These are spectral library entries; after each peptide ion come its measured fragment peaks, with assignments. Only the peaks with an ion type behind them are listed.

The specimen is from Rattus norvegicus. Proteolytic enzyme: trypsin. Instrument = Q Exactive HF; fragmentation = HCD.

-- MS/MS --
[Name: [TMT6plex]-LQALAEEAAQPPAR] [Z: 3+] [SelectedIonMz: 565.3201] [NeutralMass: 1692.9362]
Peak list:
101.072, 15% "Q immonium"
102.056, 67% "E immonium"
175.119, 87% "y1"
230.171, 100% "cleaved tag"
315.260, 11% "a1"
343.256, 38% "b1"
440.263, 77% "y4"
471.316, 17% "b2"
542.351, 46% "b3"
568.322, 23% "y5"
639.359, 27% "y6"
655.435, 52% "b4"
710.398, 25% "y7"
726.477, 54% "b5"
839.438, 12% "y8"
855.514, 23% "b6"
Estimated probability: 0.99

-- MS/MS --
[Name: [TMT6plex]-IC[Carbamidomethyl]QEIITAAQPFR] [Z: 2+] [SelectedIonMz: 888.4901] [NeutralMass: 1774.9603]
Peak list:
101.072, 22% "Q immonium"
120.081, 36% "F immonium"
175.119, 33% "y1"
230.171, 100% "cleaved tag"
315.260, 27% "a1"
343.255, 46% "b1"
402.214, 31% "y3-NH3"
419.243, 15% "y3"
503.287, 11% "b2"
760.389, 22% "b4"
873.463, 27% "b5"
879.486, 12% "parent-H2O(2+)"
879.973, 21% "parent-NH3(2+)"
903.503, 18% "y8"
986.558, 18% "b6"
1016.594, 14% "y9"
1229.682, 11% "b9"
1357.734, 13% "b10"
Estimated probability: 0.99

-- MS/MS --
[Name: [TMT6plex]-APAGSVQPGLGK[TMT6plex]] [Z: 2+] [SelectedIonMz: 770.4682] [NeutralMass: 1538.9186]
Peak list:
230.171, 69% "cleaved tag"
273.212, 34% "a1"
301.208, 99% "b1"
313.152, 5% "int(PAGS)"
376.275, 21% "y1"
433.296, 19% "y2"
469.297, 7% "b3"
526.321, 7% "b4"
540.280, 7% "int(PAGSVQ)"
603.408, 5% "y4"
613.359, 14% "b5"
620.373, 21% "y11(2+)"
700.458, 100% "y5"
712.425, 16% "b6"
761.459, 11% "parent-H2O(2+)"
761.961, 11% "parent-NH3(2+)"
811.503, 9% "y6-NH3"
812.487, 9% "a7"
828.522, 18% "y6"
840.482, 40% "b7"
927.586, 7% "y7"
994.551, 5% "b9"
1071.638, 9% "y9"
1079.650, 5% "a10"
1107.652, 7% "b10"
1239.731, 58% "y11"
Estimated probability: 0.99

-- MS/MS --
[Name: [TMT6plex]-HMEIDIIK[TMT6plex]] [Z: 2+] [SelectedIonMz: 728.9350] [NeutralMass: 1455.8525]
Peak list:
110.072, 57% "H immonium"
230.171, 100% "cleaved tag"
339.236, 9% "a1"
367.230, 41% "b1"
376.276, 65% "y1"
489.360, 20% "y2"
498.270, 18% "b2"
602.445, 37% "y3"
627.312, 27% "b3"
712.402, 8% "a4"
717.477, 19% "y4"
740.400, 9% "b4"
830.559, 12% "y5"
855.426, 36% "b5"
959.600, 16% "y6"
968.510, 14% "b6"
1081.585, 14% "b7"
1090.639, 26% "y7"
Estimated probability: 0.99

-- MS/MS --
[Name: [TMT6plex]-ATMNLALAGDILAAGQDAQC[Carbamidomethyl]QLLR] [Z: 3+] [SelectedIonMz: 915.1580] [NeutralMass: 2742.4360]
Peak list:
175.119, 29% "y1"
185.129, 10% "int(LA)"
230.172, 16% "cleaved tag"
244.095, 9% "int(QD)"
288.205, 11% "y2"
357.177, 28% "int(LAGD)"
401.288, 11% "y3"
529.347, 6% "y4"
647.334, 21% "b4"
689.375, 27% "y5"
760.419, 23% "b5"
817.445, 12% "y6"
831.462, 92% "b6"
888.469, 35% "y7"
944.549, 27% "b7"
1003.490, 22% "y8"
1015.576, 19% "b8"
1131.564, 15% "y9"
1171.557, 6% "y10-NH3"
1187.633, 59% "b10"
1188.596, 100% "y10"
1242.605, 7% "y11-NH3"
1259.620, 39% "y11"
1300.735, 14% "b11"
1330.665, 41% "y12"
1413.798, 7% "b12"
1443.730, 20% "y13"
1484.837, 6% "b13"
1556.840, 6% "y14"
Estimated probability: 0.99